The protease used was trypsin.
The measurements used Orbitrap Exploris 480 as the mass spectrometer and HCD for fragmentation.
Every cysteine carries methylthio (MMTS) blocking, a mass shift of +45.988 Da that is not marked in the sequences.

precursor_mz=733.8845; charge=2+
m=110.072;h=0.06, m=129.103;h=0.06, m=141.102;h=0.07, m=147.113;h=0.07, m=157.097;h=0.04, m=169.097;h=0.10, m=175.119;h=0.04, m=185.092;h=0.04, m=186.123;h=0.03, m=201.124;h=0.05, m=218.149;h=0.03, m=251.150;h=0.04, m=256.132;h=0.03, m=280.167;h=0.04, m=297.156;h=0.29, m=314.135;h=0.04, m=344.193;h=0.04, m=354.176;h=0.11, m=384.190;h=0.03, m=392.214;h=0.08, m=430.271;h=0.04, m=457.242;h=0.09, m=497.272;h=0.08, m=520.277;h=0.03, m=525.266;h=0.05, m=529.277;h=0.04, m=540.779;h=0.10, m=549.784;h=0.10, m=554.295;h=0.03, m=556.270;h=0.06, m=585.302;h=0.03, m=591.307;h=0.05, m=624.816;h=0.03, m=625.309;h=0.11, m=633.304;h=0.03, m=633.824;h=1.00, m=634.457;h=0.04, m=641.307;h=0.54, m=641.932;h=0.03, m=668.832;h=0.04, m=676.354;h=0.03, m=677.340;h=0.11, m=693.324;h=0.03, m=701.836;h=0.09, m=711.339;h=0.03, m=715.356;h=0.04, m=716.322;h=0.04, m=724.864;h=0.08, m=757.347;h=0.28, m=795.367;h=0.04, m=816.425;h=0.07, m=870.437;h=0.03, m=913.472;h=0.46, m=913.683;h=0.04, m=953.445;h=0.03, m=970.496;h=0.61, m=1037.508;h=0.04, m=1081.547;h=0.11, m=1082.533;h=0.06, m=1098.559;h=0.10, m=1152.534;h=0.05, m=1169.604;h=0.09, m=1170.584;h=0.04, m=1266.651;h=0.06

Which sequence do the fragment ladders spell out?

The precursor appears at m/z 733.8845 with charge 2+; its neutral mass is 1465.754 Da.

Start at 19.018 (water plus a proton) and follow the y series from the C-terminus:
y1 147.113: +128.095 = K
y2 218.149: +71.036 = A
y4 392.214: +174.065 = tentatively S + S
y5 520.277: +128.063 = Q
y6 591.307: +71.030 = A
y8 816.425: +225.118 = a gap, perhaps P + Q
y9 913.472: +97.047 = P
y10 970.496: +57.024 = G
y11 1098.559: +128.063 = Q
y12 1169.604: +71.045 = A
y13 1266.651: +97.047 = P
End of the y ladder to MH+: 200.11 = a gap, perhaps L/I + S, or T + V

b ladder from the N-terminus, baseline proton = 1.007:
b2 201.124: +200.117 = a gap, perhaps L/I + S, or T + V
b ion 497.272: +296.148 = an unassigned stretch
b ion 554.295: +57.023 = G

These steps get as far as [200.117 Da]PAQGP[225.118 Da]AQ[174.065 Da]AK, leaving the gaps open.

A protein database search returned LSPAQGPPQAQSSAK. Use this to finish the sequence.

200.117 = LS (calculated 200.116)
225.118 = PQ (calculated 225.111)
174.065 = SS (calculated 174.064)
Calculated mass 1465.753 Da; observed 1465.754 Da.

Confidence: secure
Identified fragments: 633.82: y13(2+); 970.50: y10; 913.47: y9; 297.16: internal PAQ; 354.18: internal PAQG; 625.31: y13-NH3(2+); 677.34: y14(2+); 1098.56: y11; 540.78: y11-H2O(2+); 169.10: internal PA; 549.78: y11(2+); 1169.60: y12; 457.24: y9(2+); 497.27: b5; 392.21: y4; 816.43: y8; 147.11: y1; 141.10: internal PA-CO; 1266.65: y13; 129.10: y1-H2O; 591.31: y6; 201.12: b2; 668.83: y14-NH3(2+); 185.09: internal SP; 157.10: internal SP-CO; 280.17: b3-H2O; 554.30: b6; 520.28: y5; 624.82: y13-H2O(2+); 218.15: y2; 384.19: internal SPAQ; 585.30: y12(2+)